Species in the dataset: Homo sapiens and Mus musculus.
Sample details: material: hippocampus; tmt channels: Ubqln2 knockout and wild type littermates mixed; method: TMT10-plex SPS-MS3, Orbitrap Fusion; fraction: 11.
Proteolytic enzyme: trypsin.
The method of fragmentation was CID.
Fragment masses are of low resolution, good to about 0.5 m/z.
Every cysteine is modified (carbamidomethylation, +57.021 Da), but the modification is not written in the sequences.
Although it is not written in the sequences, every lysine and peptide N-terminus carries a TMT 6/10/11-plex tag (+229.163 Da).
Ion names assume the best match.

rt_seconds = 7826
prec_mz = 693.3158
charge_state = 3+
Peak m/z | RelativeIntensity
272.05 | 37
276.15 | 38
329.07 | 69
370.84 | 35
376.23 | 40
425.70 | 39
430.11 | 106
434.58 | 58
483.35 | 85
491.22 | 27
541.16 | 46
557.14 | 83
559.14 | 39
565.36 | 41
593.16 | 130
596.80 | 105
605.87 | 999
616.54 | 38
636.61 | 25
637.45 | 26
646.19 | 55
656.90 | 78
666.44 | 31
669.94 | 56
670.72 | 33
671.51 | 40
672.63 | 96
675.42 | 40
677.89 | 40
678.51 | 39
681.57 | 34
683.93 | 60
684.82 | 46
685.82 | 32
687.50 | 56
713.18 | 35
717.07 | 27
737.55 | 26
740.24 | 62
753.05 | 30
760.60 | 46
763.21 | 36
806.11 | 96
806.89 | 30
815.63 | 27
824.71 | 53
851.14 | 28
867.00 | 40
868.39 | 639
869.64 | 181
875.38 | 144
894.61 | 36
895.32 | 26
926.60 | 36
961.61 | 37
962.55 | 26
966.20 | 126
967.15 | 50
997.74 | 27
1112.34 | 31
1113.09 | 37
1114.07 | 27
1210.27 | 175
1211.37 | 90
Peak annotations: 272.05 is y2; 329.07 is y3; 430.11 is y4; 559.14 is y5; 646.19 is y6; 806.11 is y7; 966.20 is y8; 1210.27 is y10; 605.87 is y10++; 593.16 is b3; 740.24 is b4; 868.39 is b5; 1112.34 is b7; 824.71 is b11++; 875.38 is b12++; 541.16 is y5-H2O; 596.80 is y10-H2O++; 483.35 is b6++ or y8++; 557.14 is y9++ or b7++; 967.15 is y8 iso1; 1211.37 is y10 iso1
Best candidate: FTDFQPFCCSETGPR (0.99)
Modifications: only the fixed ones; Molecular formula: C88[13C]4H133N22[15N]O28S2; Mass error: +0.9 ppm; Matched intensity: 64%; Bonds covered: 10 of 14; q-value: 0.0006; From protein: Serine/threonine-protein phosphatase 6 regulatory subunit 2 (Ppp6r2, Q8R3Q2); Species: Mus musculus; Observed mass: 2076.926 Da; Stretches of unproven order: F1-D3, P6-F7, P14-R15